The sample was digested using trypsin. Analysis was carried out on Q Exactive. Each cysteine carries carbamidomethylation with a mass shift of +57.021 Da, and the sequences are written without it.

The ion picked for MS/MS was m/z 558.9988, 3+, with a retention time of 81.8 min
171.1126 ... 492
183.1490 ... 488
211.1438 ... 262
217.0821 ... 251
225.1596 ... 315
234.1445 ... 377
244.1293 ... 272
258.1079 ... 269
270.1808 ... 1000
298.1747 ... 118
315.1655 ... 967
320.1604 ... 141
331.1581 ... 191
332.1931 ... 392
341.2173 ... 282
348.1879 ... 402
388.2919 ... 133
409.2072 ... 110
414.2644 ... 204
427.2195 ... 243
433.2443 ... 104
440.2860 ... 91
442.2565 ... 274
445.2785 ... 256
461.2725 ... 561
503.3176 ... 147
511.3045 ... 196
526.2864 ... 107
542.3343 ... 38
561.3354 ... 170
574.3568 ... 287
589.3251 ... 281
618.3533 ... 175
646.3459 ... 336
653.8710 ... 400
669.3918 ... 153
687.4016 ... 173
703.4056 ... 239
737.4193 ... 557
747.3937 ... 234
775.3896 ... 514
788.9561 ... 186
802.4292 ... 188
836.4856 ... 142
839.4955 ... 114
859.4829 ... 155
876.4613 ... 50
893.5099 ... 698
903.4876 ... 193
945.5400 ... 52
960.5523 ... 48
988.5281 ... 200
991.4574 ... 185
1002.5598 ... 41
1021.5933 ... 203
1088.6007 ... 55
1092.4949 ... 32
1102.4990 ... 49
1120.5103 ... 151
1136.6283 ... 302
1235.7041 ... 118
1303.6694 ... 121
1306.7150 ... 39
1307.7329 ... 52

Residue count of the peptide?
The peptide has 16 residues.

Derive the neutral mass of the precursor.
That works out to 1673.975 Da: (m/z − 1.00728) × 3.

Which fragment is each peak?
y2+ +SK (234.1445), y3+ +N (348.1879), y4+ +L (461.2725), y5+ +I (574.3568), y6+ +Y (737.4193), y7+ +V (836.4856), y8+ +G (893.5099), y9+ +K (1021.5933), y9++ (511.3045), y10+ +D (1136.6283), y11+ +V (1235.7041), y11++ (618.3533), y12++ +A (653.8710), y13++ +V (703.4056), b3+ +VGL (270.1808), b5+ +VA (440.2860), b9+ (839.4955), y3-NH3+ (331.1581), int. LNS (315.1655), int. GVY (320.1604), int. ILN (341.2173), int. GVYI (433.2443)

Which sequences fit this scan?
VGLVAVDKGVYILNSK
P(correct): 0.99
Another precursor seems to contribute: GTPLSEVEENLDLKK, 3+, precursor 557.96. Ions: y3+ (388.2919), y4+ (503.3176), y7+ (859.4829), y8+ (988.5281), y11+ (1303.6694)